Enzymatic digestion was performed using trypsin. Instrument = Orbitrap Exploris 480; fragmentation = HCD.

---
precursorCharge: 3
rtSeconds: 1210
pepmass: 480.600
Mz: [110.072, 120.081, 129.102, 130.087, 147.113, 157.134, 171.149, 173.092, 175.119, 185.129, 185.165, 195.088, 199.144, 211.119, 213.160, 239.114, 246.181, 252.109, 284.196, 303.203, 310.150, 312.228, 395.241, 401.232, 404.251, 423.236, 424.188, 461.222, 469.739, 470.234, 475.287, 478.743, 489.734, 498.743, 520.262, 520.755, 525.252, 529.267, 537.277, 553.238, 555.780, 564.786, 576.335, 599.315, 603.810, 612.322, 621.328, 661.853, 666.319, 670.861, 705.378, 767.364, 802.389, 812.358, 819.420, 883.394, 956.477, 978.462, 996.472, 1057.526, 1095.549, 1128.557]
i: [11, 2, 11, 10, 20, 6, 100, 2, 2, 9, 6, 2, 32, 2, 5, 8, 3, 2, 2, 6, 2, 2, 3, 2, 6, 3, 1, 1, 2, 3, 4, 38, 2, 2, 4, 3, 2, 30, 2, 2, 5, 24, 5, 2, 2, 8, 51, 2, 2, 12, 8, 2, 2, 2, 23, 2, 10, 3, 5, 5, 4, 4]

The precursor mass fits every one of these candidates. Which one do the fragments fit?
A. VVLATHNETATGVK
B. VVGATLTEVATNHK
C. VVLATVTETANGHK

A
Counting the matched b and y ions gives 18 for A, 4 for B and 11 for C.

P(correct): 99%
Assignments:
110.072 → imm(H)
129.102 → y1-H2O
130.087 → y1-NH3
147.113 → y1
157.134 → int. LA-CO
171.149 → a2
173.092 → int. AT
185.129 → int. LA
185.165 → int. VL-CO
199.144 → b2
211.119 → int. TH-CO
213.160 → int. VL
239.114 → int. TH
246.181 → y2
252.109 → int. HN
284.196 → int. VLA
303.203 → y3
310.150 → int. ATH
312.228 → b3
404.251 → y4
423.236 → int. LATH
469.739 → y9-H2O++
470.234 → y9-NH3++
475.287 → y5
478.743 → y9++
520.262 → y10-H2O++
520.755 → y10-NH3++
529.267 → y10++
555.780 → y11-H2O++
564.786 → y11++
576.335 → y6
612.322 → y12-H2O++
621.328 → y12++
661.853 → y13-H2O++
670.861 → y13++
705.378 → y7
802.389 → y8-NH3
819.420 → y8
956.477 → y9
1057.526 → y10
1128.557 → y11